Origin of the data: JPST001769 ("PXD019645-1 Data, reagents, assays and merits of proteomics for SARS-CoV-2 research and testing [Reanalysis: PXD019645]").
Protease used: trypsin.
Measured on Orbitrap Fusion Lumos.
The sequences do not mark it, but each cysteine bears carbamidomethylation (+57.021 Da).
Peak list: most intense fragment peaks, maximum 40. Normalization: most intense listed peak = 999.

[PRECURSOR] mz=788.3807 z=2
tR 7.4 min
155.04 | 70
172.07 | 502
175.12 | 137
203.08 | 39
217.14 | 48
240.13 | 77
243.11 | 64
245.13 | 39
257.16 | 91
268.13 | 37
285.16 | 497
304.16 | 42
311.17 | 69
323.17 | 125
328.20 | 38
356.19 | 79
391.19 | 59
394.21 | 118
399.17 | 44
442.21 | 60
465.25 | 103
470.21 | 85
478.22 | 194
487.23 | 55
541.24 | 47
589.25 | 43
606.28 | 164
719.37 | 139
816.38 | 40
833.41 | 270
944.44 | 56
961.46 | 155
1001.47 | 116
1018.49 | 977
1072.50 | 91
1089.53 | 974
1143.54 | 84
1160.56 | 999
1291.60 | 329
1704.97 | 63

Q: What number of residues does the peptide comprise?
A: A total of 15 residues.

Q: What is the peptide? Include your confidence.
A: GNLMAAGQNLQSSER - 99%

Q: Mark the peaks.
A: 175.12: y1, 304.16: y2, 391.19: y3, 478.22: y4, 606.28: y5, 719.37: y6, 833.41: y7, 961.46: y8, 1018.49: y9, 1089.53: y10, 1160.56: y11, 1291.60: y12, 172.07: b2, 285.16: b3, 487.23: b5, 589.25: y5-NH3, 816.38: y7-NH3, 944.44: y8-NH3, 1001.47: y9-NH3, 1072.50: y10-NH3, 1143.54: y11-NH3, 155.04: b2-NH3, 268.13: b3-NH3, 399.17: b4-NH3, 470.21: b5-NH3, 541.24: b6-NH3, 257.16: a3, 203.08: internal-MA, 217.14: internal-LM-CO, 243.11: internal-QN, 245.13: internal-LM, 356.19: internal-QNL

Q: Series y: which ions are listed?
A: y1, y2, y3, y4, y5, y6, y7, y8, y9, y10, y11 and y12.